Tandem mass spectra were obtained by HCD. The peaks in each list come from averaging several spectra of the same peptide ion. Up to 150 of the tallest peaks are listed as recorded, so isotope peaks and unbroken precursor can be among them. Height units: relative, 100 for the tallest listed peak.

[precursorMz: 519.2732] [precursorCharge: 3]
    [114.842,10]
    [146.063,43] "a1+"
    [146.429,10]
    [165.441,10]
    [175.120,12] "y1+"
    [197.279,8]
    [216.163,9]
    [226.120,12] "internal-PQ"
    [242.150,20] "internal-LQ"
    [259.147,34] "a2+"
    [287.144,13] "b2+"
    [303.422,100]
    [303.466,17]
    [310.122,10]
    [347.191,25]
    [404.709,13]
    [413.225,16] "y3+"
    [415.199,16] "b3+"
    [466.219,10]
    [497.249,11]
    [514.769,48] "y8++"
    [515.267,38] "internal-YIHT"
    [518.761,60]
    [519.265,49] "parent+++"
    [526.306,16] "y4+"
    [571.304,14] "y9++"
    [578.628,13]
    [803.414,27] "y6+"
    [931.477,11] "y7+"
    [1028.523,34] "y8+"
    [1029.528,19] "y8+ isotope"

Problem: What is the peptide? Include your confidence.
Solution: (ac)-MLQIPQNYIHTR
Estimated confidence: secure

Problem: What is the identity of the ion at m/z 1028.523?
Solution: The identity of the m/z 1028.523 peak is y8+: the last 8 residues (PQNYIHTR), charge 1+.

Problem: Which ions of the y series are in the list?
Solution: y1, y3, y4, y6, y7, y8 and y9.